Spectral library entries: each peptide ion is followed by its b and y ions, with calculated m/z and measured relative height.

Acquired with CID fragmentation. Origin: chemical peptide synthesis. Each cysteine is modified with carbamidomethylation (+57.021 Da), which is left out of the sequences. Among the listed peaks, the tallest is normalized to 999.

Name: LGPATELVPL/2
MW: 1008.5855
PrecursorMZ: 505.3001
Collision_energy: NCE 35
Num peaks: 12
229.155 739 y2
328.223 60 y3
339.203 20 b4
440.250 160 b5
441.307 30 y4
569.293 20 b6
570.350 50 y5
671.397 20 y6
682.377 60 b7
781.445 999 b8
878.498 40 b9
896.509 10 y9

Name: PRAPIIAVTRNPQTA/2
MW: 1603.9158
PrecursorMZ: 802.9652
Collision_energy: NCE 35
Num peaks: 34
254.161 183 b2
325.198 49 b3
360.232 24 b7²⁺
409.766 12 b8²⁺
416.214 61 y4
422.251 37 b4
443.741 12 y8²⁺
460.290 24 b9²⁺
479.259 12 y9²⁺
530.257 73 y5
535.335 73 b5
538.340 268 b10²⁺
592.343 24 y11²⁺
595.362 366 b11²⁺
640.870 134 y12²⁺
643.888 73 b12²⁺
648.419 146 b6
676.388 61 y13²⁺
686.358 195 y6
707.917 171 b13²⁺
719.456 183 b7
754.439 329 y14²⁺
758.441 999 b14²⁺
787.406 207 y7
818.525 171 b8
886.474 195 y8
919.572 37 b9
957.511 317 y9
1070.595 146 y10
1075.673 97 b10
1183.679 12 y11
1189.716 37 b11
1280.732 560 y12
1351.769 487 y13

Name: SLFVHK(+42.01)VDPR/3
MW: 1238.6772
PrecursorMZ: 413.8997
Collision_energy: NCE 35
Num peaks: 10
201.123 150 b2
272.172 350 y2
348.192 30 b3
387.199 10 y3
397.219 10 y6²⁺
427.250 20 b7²⁺
447.260 80 b4
484.764 370 b8²⁺
486.267 10 y4
520.288 999 y8²⁺

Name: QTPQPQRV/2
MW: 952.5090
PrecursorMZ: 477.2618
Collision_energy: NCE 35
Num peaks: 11
230.114 170 b2
274.187 80 y2
327.166 40 b3
362.709 859 y6²⁺
402.246 20 y3
413.233 10 y7²⁺
418.722 70 b7²⁺
455.225 80 b4
499.299 999 y4
627.357 20 y5
724.410 579 y6

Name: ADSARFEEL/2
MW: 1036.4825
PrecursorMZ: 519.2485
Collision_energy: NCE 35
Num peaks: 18
187.071 110 b2
261.145 140 y2
274.103 40 b3
345.140 10 b4
389.180 40 b7²⁺
390.187 30 y3
426.217 130 y7²⁺
453.701 999 b8²⁺
483.730 40 y8²⁺
501.242 400 b5
537.255 100 y4
648.310 110 b6
693.357 110 y5
764.394 70 y6
777.353 589 b7
851.426 290 y7
906.395 629 b8
966.453 10 y8

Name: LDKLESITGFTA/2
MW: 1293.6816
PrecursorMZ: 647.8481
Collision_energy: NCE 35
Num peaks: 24
191.103 70 y2
229.118 10 b2
338.171 30 y3
357.213 60 b3
395.193 50 y4
470.297 140 b4
479.266 50 b9²⁺
496.240 619 y5
533.793 140 y10²⁺
552.800 100 b10²⁺
591.306 190 y11²⁺
599.340 649 b5
603.324 519 b11²⁺
609.324 120 y6
686.372 150 b6
696.356 460 y7
799.456 999 b7
825.399 110 y8
900.504 400 b8
938.483 100 y9
957.525 90 b9
1066.578 80 y10
1104.594 549 b10
1181.605 20 y11

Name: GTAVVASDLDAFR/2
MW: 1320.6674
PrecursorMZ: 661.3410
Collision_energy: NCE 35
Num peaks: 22
230.114 30 b3
322.187 130 y2
329.182 200 b4
393.224 140 y3
428.250 250 b5
497.254 30 y9²⁺
499.287 250 b6
508.251 250 y4
546.788 40 y10²⁺
582.306 60 y11²⁺
586.320 140 b7
621.336 160 y5
701.346 90 b8
736.362 360 y6
814.430 170 b9
823.394 819 y7
894.432 999 y8
929.457 130 b10
993.500 639 y9
1000.495 110 b11
1092.568 50 y10
1147.563 150 b12

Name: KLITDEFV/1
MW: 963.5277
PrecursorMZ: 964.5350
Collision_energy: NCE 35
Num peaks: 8
355.270 50 b3
456.318 60 b4
571.345 240 b5
610.272 20 y5
700.388 360 b6
723.356 40 y6
836.440 30 y7
847.456 999 b7